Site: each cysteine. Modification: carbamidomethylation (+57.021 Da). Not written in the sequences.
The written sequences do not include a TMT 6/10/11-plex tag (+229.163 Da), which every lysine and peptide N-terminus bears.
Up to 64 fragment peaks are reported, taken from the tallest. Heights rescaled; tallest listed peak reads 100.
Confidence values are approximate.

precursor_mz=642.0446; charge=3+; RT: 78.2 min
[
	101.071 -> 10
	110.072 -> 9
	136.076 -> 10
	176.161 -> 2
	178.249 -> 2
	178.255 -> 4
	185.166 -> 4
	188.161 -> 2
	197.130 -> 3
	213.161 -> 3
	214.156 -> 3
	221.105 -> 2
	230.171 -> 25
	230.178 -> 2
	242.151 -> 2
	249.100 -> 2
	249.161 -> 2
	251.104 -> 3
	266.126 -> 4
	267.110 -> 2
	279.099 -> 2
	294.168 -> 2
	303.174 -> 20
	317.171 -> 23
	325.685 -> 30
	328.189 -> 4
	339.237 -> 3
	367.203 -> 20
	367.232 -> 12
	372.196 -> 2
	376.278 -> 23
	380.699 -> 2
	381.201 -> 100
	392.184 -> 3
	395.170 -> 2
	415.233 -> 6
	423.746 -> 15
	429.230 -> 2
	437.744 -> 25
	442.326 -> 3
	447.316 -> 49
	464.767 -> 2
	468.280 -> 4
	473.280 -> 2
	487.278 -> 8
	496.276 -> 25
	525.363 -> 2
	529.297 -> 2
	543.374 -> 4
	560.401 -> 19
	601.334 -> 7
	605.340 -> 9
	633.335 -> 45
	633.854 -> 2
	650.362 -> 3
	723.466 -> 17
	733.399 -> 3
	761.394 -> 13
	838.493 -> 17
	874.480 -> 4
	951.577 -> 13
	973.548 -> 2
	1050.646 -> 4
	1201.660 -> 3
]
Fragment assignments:
- y1 +K, 376.278
- y2 +A, 447.316
- y3 +I, 560.401
- y4 +Y, 723.466
- y5 +D, 838.493
- y6 +L, 951.577
- y7 +V, 1050.646
- b1 +H, 367.232
- b2 +E, 496.276
- b3 +H, 633.335
- b3(2+), 317.171
- b4 +Q, 761.394
- b4(2+), 381.201
- b5 +I, 874.480
- b5(2+), 437.744
- b6 +V, 973.548
- b6(2+), 487.278
- b8 +LD, 1201.660
- b8(2+), 601.334
- y3-17, 543.374
- b4-18(2+), 372.196
- b5-17(2+), 429.230
- a1, 339.237
- a2, 468.280
- a3, 605.340
- a4, 733.399
- internal IV-28, 185.166
- internal IV, 213.161
- internal QI-28, 214.156
- internal QI, 242.151
- internal EH-18, 249.100
- internal DY-28, 251.104
- internal HQ, 266.126
- internal EH, 267.110
- internal DY, 279.099
- internal VLD, 328.189
- internal LDY, 392.184
- internal EHQ, 395.170
- imm. Q, 101.071
- imm. H, 110.072
- imm. Y, 136.076
- cleaved tag, 230.171
Putative peptide: HEHQIVLDYIAK
How sure: near certain, 99%
Mods: only the fixed ones
Mass error: +7.1 ppm
Matched intensity: 80%
Bonds covered: 11 of 11
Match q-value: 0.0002
Source protein: isochorismate synthase (Dhaf_0469, B8FTY7)
Residues: 239-250
Precursor neutral mass: 1923.112 Da
Stretches of unproven order: none

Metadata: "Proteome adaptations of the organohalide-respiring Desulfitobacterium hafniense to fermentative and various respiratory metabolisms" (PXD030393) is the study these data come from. The sample derives from Desulfitobacterium hafniense DCB-2. Sample details: strain: DCB-2; material: cells; extract: OFF-Gel peptide fraction; fraction: 07. Digest: trypsin. For these measurements the instrument was Orbitrap Fusion Lumos and fragmentation was done by HCD.